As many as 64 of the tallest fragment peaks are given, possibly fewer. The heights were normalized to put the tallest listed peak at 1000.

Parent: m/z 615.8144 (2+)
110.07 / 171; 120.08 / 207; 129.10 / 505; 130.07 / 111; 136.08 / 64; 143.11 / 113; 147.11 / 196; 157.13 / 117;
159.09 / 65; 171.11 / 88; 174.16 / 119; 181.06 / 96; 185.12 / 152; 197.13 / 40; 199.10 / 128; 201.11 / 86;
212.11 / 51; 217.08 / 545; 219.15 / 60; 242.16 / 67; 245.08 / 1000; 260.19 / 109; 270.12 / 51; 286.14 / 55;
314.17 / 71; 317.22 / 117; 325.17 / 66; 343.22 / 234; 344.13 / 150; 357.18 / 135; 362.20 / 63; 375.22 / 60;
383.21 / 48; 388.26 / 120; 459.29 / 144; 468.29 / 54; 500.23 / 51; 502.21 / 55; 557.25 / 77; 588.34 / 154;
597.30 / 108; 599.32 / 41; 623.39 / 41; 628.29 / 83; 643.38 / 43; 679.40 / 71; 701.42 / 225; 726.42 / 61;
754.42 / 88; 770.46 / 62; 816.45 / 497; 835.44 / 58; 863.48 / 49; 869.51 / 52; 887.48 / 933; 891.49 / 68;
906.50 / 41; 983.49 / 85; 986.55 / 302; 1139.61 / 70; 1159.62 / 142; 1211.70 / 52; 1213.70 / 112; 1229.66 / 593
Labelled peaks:
147.11: y1 +K
260.19: y2 +I
317.22: y3 +G
388.26: y4 +A
459.29: y5 +A
588.34: y6 +E
701.42: y7 +L
816.45: y8 +D
887.48: y9 +A
986.55: y10 +V
245.08: b2 +DE
129.10: y1-H2O
217.08: a2
286.14: internal VAD
314.17: internal LEA
Interpretation: DEVADLEAAGIK - 99%
Molecular formula: C52H87N13O21; Monoisotopic mass: 1229.6139 Da; Explained intensity: 51%; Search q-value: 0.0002; Neutral mass: 1229.614 Da; Order not fixed by the main ion series: D1-E2

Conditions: Proteolysis: trypsin.